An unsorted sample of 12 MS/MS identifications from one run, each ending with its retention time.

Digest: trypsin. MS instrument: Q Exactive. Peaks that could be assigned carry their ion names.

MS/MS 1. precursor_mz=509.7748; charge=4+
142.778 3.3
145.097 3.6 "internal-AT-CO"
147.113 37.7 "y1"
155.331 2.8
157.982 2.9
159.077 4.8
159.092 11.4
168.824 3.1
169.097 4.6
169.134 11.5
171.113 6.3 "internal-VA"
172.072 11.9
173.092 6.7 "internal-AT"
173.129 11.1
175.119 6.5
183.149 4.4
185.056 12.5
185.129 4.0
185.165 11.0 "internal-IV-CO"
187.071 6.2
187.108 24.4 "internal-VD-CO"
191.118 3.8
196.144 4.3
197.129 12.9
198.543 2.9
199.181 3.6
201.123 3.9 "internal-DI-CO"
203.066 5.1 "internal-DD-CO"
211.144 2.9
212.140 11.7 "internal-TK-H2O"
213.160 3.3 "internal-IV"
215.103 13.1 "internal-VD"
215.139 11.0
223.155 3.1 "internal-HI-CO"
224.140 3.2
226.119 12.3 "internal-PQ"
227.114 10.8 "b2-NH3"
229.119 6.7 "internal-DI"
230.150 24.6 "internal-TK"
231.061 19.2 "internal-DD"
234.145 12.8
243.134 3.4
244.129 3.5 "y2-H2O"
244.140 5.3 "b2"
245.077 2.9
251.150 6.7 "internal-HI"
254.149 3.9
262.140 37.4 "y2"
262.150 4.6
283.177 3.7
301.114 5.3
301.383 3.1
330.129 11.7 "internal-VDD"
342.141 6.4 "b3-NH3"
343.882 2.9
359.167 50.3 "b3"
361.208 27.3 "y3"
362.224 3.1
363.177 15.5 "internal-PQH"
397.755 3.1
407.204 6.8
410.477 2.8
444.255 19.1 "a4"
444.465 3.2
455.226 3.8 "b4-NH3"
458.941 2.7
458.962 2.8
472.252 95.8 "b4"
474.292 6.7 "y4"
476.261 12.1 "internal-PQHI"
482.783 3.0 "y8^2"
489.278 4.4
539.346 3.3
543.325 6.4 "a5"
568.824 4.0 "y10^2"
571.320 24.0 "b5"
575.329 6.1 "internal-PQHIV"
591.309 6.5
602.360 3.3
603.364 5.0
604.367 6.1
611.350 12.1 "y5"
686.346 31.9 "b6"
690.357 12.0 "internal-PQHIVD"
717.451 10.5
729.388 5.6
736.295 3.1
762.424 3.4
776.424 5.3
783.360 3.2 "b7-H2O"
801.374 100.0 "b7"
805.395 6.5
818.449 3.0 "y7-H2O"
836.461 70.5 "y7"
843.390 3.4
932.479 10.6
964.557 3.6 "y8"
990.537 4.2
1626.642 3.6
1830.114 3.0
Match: SRDIVDDVATKPQHIVDK
Estimated confidence: 99%
Competing matches: -
Recorded at 47.9 min

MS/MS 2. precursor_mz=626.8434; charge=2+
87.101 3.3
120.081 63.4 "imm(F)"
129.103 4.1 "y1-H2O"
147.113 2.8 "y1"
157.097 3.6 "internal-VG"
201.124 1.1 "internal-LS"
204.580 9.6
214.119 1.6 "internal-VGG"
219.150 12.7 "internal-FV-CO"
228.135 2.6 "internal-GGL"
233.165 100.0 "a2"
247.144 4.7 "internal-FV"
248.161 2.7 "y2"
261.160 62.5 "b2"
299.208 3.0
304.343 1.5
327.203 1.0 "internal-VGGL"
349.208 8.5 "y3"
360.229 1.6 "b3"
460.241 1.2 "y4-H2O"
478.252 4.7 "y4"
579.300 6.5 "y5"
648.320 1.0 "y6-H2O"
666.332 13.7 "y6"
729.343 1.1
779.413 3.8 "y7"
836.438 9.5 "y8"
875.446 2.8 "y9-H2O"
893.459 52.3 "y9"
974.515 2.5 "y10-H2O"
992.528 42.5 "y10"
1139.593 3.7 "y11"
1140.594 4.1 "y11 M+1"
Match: IFVGGLSTETTK
Estimated confidence: 99%
Competing matches: -
Recorded at 57.5 min

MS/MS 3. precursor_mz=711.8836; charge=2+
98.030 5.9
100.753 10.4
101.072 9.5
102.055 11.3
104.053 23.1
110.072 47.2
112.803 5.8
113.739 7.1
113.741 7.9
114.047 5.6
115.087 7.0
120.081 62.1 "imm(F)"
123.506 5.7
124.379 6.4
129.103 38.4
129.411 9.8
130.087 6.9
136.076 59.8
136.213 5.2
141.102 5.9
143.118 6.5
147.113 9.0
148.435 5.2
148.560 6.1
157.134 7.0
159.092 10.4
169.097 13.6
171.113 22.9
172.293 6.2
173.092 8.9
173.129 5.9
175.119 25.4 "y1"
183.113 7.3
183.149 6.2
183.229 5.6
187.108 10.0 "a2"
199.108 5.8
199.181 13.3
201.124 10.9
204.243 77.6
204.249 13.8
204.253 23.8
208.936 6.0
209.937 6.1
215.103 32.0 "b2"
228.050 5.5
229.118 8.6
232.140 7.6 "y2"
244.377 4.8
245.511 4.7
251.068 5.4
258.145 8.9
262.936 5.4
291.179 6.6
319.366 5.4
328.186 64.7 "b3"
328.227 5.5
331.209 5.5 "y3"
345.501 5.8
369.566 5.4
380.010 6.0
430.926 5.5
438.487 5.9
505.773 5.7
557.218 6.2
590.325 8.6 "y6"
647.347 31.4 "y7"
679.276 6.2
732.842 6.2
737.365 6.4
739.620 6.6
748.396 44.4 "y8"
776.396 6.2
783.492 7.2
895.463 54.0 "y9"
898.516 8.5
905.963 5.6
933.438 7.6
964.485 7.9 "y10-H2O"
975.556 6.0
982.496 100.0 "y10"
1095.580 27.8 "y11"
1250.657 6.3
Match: VDLLSFTGSTAVGR
Estimated confidence: 99%
Competing matches: -
Recorded at 80.1 min

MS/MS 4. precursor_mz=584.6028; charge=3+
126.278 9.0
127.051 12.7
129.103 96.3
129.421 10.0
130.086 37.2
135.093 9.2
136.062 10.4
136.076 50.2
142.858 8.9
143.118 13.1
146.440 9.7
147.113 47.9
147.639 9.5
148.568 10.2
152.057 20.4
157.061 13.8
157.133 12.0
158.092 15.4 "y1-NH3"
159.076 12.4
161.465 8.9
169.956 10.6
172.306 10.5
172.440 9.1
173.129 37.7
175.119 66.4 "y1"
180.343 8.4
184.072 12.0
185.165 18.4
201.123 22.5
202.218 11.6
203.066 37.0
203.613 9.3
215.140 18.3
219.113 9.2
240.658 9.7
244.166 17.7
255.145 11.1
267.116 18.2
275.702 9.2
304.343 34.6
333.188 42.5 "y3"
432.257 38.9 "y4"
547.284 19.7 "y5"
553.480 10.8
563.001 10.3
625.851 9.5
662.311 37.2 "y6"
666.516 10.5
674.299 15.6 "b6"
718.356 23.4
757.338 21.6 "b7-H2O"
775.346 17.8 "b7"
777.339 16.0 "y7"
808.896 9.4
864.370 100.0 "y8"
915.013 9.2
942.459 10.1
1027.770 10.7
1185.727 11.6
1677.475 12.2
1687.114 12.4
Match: KVDSDETISDDDVSAR
Estimated confidence: 99%
Competing matches: -
Recorded at 37.2 min

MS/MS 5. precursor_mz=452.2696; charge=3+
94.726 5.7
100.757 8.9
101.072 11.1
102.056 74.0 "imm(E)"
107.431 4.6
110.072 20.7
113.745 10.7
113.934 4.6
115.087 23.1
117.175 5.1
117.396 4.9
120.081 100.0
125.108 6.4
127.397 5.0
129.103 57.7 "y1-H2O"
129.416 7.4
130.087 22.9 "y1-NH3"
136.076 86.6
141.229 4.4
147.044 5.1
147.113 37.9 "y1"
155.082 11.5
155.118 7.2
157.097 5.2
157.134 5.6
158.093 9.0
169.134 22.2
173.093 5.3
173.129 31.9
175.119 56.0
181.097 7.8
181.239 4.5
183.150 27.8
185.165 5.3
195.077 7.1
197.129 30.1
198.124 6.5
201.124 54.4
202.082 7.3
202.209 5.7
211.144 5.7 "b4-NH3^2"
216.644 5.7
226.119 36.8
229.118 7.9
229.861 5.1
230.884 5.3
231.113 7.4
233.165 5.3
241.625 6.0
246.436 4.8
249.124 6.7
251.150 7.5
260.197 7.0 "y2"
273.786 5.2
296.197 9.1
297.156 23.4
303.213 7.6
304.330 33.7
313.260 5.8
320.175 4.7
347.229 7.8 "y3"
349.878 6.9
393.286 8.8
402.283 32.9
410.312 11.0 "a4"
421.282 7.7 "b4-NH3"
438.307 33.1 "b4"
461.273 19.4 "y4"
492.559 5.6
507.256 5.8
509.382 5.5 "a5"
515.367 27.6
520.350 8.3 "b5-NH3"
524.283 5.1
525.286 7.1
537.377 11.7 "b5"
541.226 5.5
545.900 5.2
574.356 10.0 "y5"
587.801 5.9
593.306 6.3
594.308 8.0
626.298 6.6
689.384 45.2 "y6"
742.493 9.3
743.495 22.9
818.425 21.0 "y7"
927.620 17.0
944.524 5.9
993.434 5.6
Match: KLPVVEDLNSIK
Estimated confidence: 99%
Competing matches: -
Recorded at 65.0 min

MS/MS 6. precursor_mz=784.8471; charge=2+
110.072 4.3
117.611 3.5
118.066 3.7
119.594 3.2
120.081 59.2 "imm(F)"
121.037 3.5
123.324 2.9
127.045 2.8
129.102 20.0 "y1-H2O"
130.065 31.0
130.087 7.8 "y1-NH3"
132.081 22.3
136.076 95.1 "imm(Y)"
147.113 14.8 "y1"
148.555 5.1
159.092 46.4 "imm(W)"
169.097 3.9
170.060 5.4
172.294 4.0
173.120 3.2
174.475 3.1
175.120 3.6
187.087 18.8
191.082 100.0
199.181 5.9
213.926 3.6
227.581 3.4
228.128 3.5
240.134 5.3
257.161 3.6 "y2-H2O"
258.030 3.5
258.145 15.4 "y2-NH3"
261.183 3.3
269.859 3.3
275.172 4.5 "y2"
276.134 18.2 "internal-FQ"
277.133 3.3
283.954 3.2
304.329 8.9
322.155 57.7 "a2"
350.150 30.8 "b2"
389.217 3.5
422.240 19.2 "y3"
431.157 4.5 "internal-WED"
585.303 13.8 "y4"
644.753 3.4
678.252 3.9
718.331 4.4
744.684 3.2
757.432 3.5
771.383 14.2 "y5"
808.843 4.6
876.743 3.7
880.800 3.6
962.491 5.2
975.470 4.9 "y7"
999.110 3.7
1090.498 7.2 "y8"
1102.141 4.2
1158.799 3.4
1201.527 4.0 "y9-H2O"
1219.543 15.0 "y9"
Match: YWEDGFWYFQK
Estimated confidence: 99%
Competing matches: -
Recorded at 89.2 min

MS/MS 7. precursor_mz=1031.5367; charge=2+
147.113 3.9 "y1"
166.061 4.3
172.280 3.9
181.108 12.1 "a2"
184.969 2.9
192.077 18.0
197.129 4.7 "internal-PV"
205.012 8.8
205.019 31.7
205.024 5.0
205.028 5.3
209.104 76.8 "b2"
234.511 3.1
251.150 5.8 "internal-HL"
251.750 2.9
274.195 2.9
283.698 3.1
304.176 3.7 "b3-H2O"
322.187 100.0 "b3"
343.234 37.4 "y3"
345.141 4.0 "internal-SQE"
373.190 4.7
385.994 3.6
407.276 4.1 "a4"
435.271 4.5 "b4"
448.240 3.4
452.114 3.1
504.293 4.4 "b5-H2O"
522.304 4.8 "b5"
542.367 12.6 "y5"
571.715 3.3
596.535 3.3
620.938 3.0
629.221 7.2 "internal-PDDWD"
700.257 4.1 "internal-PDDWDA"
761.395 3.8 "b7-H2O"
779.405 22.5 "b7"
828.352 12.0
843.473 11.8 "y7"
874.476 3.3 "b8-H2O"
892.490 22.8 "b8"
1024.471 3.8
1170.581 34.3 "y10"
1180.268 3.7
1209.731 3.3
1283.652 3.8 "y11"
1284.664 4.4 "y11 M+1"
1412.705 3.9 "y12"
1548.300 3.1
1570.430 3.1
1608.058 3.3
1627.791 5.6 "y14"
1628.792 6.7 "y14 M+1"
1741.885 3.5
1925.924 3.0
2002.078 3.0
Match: AHLLSQEIPDDWDAKPVK
Estimated confidence: 99%
Competing matches: -
Recorded at 64.8 min

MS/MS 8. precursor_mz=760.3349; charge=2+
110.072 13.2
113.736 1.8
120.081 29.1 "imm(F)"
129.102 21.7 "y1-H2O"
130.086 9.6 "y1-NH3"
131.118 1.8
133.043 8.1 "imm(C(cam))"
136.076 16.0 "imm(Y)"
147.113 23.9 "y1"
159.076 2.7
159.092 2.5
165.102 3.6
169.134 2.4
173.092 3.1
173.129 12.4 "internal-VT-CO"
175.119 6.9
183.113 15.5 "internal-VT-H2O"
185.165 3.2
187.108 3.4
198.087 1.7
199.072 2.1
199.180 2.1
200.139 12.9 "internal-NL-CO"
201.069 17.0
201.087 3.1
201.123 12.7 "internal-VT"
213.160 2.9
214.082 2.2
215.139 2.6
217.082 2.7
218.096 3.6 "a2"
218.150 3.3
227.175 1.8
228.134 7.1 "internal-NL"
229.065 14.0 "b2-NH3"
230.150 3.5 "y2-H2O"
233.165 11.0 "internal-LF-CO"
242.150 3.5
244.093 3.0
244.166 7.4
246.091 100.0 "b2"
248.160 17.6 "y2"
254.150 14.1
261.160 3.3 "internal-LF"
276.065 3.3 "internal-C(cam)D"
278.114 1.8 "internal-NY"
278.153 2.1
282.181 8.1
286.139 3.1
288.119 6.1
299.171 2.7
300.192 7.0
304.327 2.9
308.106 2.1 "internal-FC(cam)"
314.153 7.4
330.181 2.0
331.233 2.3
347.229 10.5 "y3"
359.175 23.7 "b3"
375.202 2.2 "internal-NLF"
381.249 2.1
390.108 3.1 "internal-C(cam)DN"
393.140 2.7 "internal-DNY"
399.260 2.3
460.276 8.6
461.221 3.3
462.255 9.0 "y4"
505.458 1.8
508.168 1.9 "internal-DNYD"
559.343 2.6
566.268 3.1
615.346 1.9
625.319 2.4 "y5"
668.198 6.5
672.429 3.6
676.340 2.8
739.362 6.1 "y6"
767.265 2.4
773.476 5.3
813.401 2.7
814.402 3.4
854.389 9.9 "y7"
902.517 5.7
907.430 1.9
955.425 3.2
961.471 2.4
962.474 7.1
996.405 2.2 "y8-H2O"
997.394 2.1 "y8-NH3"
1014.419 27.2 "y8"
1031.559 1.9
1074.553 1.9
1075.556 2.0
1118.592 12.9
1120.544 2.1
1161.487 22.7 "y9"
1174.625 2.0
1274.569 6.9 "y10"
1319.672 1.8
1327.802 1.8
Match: MNLFC(cam)DNYDVTK
Estimated confidence: 99%
Competing matches: -
Recorded at 70.9 min

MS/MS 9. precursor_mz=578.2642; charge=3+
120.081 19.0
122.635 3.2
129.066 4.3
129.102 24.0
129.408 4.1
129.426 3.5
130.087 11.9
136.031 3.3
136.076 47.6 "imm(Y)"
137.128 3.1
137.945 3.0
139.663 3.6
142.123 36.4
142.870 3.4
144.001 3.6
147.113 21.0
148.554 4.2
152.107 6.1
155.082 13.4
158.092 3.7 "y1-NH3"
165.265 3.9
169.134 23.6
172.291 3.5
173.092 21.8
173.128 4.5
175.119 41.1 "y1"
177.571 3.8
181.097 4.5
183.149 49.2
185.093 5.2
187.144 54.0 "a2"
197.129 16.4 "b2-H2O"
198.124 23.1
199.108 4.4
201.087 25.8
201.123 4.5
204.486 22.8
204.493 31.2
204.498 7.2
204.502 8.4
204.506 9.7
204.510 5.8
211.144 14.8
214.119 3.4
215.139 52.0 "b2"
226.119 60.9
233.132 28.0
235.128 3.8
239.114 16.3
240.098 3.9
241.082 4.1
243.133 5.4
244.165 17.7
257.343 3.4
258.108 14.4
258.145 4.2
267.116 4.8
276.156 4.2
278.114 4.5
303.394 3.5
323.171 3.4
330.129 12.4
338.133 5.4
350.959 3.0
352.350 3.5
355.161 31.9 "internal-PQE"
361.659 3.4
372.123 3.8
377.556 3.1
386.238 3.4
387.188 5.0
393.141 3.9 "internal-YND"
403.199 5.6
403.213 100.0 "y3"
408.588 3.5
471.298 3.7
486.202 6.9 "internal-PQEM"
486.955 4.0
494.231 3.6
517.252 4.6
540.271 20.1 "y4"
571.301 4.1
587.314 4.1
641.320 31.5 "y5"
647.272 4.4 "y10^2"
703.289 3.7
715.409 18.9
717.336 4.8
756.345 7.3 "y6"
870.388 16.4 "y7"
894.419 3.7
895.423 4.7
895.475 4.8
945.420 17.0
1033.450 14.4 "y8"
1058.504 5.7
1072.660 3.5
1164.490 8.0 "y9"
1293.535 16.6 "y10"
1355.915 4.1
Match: ITPQEMYNDTHPMR
Estimated confidence: 99%
Competing matches: -
Recorded at 57.1 min

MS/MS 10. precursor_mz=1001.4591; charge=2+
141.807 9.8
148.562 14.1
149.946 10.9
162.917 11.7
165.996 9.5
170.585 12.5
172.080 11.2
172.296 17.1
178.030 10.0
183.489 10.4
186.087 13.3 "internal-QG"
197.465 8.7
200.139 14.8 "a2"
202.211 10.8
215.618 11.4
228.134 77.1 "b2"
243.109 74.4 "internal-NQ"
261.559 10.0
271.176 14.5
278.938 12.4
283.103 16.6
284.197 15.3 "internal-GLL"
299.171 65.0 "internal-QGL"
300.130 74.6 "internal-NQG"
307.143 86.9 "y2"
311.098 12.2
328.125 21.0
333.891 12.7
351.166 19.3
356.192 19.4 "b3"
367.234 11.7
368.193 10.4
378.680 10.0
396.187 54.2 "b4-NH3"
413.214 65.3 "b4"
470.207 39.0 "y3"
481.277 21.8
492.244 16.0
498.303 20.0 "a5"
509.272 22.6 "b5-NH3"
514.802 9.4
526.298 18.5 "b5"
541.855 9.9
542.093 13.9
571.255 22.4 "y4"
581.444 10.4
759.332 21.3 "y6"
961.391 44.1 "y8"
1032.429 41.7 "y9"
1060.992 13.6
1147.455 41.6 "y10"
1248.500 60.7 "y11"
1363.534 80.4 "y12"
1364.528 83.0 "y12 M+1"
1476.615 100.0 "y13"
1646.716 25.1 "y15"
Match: INQGLLDTDASDSTTYC(cam)K
Estimated confidence: 99%
Competing matches: -
Recorded at 56.1 min

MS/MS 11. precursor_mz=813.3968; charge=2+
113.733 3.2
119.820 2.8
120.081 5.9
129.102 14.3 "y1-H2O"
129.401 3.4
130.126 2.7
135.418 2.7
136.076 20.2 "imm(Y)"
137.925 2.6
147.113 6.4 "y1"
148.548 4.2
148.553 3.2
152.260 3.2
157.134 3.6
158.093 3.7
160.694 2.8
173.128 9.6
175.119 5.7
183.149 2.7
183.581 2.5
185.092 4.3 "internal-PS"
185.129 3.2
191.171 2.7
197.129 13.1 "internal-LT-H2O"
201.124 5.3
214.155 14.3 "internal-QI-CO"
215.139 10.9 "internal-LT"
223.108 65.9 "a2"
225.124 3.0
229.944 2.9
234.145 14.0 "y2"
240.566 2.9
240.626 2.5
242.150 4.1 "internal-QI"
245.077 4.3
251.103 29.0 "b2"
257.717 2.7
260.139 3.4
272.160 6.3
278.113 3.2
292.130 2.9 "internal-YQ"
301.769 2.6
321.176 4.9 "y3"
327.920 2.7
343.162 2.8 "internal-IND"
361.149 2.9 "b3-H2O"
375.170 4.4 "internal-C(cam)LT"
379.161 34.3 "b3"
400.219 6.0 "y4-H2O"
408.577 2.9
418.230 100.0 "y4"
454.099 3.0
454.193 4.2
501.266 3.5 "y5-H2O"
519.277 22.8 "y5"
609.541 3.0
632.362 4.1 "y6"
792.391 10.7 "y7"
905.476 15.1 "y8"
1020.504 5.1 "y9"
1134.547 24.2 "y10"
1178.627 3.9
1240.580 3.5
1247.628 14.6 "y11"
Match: SYQINDLC(cam)LTPSSK
Estimated confidence: 99%
Competing matches: -
Recorded at 65.9 min

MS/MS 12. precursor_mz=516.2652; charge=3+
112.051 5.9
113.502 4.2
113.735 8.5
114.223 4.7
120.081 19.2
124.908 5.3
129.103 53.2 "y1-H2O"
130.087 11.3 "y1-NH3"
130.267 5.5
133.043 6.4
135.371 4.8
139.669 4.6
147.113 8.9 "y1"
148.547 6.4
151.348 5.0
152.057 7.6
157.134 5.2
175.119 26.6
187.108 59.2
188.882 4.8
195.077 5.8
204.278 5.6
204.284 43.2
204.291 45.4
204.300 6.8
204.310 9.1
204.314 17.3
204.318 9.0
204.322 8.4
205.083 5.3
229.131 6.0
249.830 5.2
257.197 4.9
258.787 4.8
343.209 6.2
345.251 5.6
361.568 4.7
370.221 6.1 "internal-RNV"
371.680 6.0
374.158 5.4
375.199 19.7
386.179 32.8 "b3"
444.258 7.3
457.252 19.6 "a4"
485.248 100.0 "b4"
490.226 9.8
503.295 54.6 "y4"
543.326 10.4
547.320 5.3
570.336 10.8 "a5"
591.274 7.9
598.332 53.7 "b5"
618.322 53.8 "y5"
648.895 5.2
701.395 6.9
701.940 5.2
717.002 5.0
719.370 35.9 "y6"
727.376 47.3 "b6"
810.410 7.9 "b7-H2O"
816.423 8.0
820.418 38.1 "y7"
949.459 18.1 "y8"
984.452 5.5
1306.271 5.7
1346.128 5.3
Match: DRNVIETTDAERK
Estimated confidence: 99%
Competing matches: -
Recorded at 30.2 min